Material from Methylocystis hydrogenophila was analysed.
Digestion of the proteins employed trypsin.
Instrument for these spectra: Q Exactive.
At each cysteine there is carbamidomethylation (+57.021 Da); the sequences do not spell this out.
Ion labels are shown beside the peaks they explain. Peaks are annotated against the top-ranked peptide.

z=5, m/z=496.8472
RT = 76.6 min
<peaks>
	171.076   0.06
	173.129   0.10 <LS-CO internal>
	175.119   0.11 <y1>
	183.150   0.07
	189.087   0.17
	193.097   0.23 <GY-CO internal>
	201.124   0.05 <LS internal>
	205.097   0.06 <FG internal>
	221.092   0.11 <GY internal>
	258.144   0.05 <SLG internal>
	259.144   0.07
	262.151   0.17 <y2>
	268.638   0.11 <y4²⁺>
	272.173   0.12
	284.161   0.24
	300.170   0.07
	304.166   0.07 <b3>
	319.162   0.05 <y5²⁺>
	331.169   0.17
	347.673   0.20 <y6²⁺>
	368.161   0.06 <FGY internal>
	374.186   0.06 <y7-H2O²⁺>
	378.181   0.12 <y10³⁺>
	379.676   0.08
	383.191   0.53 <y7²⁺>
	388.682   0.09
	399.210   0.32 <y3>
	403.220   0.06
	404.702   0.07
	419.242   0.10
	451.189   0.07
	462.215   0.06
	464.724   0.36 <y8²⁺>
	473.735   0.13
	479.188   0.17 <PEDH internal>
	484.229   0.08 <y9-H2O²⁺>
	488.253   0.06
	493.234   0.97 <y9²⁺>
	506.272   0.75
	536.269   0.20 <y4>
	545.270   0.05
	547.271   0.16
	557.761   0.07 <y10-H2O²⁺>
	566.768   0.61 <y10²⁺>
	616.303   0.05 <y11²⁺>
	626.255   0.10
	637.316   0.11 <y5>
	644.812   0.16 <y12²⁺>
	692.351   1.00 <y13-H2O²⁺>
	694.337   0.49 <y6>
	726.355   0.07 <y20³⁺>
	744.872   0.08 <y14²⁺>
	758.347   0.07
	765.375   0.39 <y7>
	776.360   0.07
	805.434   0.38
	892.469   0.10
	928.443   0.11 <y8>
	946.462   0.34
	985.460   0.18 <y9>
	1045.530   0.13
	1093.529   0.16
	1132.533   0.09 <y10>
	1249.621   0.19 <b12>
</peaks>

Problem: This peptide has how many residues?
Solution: 23 residues in total.

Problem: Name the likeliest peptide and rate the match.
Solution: GVFPEDHPLSLGVFGYAGTHHSR, 99%
Likely co-fragmented peptide: TSLWSFPR, charge 2, m/z 497.26; its peaks: 189.087 [b2], 272.173 [y2], 419.242 [y3], 488.253 [b4], 506.272 [y4], 805.434 [y6], 892.469 [y7]